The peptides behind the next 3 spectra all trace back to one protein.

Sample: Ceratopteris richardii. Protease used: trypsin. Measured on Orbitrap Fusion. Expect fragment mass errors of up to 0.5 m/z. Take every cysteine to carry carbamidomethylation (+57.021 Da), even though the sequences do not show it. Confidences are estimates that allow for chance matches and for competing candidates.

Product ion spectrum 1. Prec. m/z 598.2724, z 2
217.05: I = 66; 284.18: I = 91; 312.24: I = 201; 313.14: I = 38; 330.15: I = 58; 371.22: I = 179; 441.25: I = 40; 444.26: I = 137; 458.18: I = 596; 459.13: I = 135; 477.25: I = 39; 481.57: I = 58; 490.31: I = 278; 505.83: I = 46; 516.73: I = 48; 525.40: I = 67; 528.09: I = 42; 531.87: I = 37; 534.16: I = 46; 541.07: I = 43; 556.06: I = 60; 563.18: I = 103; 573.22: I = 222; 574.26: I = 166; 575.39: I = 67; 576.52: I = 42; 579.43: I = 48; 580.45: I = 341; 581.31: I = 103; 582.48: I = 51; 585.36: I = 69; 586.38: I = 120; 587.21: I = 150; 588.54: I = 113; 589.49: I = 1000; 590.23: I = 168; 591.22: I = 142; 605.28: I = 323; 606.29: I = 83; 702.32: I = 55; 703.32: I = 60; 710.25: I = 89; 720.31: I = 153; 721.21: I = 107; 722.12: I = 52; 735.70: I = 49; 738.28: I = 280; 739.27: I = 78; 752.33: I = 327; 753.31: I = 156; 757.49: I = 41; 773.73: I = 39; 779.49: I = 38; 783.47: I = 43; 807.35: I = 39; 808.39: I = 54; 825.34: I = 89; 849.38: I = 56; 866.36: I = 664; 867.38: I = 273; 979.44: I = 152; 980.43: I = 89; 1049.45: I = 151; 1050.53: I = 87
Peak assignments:
217.05,b2
284.18,y2
312.24,b3-H2O
330.15,b3
371.22,y3
441.25,y4-NH3
444.26,b4
458.18,y4
459.13,y4 isotope
490.31,y8++
573.22,b5-H2O
587.21,y5-H2O
589.49,parent-H2O++
605.28,y5
606.29,y5 isotope
720.31,b6-H2O
738.28,b6
739.27,b6 isotope
752.33,y6
753.31,y6 isotope
807.35,b7-H2O
808.39,b7-NH3
825.34,b7
849.38,y7-NH3
866.36,y7
867.38,y7 isotope
979.44,y8
980.43,y8 isotope
1049.45,b9
1050.53,b9 isotope
Peptide candidates: {"DTINFFSSHQ": 0.99}

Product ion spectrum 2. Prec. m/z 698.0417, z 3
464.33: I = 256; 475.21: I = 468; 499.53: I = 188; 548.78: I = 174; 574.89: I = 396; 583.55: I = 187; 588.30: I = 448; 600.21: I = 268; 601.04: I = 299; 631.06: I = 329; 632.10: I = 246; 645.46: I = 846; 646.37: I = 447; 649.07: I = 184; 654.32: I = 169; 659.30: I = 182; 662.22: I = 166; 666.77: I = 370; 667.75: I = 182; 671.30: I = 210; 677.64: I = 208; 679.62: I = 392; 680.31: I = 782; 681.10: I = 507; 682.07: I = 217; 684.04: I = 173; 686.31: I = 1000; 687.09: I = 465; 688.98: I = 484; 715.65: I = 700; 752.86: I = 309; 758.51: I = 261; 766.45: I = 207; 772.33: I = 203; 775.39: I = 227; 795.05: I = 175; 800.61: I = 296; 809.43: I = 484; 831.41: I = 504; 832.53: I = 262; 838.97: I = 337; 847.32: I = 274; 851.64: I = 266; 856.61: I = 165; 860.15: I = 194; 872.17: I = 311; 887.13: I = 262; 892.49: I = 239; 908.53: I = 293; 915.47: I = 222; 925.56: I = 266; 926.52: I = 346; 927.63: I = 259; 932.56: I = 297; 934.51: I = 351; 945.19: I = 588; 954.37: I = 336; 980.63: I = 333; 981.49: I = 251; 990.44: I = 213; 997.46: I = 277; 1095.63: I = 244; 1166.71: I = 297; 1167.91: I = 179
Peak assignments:
475.21,y4
499.53,b10++
548.78,y9++
588.30,y5
600.21,b6
645.46,y6
646.37,y6 isotope
752.86,b14++
809.43,b15++
831.41,y7
832.53,y7 isotope
838.97,y15++
860.15,b16++
915.47,y8-NH3
926.52,b9
927.63,b9 isotope
932.56,y8
954.37,y17++
997.46,b10
1095.63,y9
1166.71,y10
1167.91,y10 isotope
Peptide candidates: {"NATEAINLVAYTWGLTNLK": 0.99}

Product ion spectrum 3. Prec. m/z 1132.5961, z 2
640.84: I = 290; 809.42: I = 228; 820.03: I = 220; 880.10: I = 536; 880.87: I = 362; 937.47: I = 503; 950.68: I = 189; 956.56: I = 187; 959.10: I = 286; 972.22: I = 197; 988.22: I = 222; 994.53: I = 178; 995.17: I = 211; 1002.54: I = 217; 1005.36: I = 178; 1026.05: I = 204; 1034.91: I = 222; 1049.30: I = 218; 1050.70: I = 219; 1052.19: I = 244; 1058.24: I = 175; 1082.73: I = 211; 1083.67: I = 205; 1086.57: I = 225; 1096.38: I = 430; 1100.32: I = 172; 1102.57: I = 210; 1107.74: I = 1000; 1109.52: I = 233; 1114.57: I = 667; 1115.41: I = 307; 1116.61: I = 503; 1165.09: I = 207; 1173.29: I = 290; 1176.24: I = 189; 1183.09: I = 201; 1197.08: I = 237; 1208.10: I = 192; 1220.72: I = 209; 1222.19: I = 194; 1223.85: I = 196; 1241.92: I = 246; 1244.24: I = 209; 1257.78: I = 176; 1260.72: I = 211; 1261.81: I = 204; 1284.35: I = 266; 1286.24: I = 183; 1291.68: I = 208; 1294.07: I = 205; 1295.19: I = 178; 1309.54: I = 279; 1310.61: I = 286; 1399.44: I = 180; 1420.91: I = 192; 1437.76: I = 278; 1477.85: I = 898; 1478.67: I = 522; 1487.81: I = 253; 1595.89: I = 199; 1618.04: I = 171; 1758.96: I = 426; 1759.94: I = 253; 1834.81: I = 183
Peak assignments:
809.42,y7
880.10,y18++
937.47,y9
959.10,y20++
994.53,y21++
1050.70,y10
1107.74,y11
1220.72,y12
1291.68,y13
1309.54,b14-H2O
1420.91,y14
1437.76,b16-H2O
1477.85,y15
1478.67,y15 isotope
1758.96,y18
1759.94,y18 isotope
Peptide candidates: {"FEAGTPAIGEAIGLGAAVDYLTK": 0.99}

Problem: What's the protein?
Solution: cysteine desulfurase (KP509_34G038700, A0A8T2QKZ5).

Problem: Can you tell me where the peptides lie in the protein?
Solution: NATEAINLVAYTWGLTNLK (147-165), FEAGTPAIGEAIGLGAAVDYLTK (327-349), DTINFFSSHQ (459-468).

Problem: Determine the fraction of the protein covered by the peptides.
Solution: 52 of its 468 residues (11%).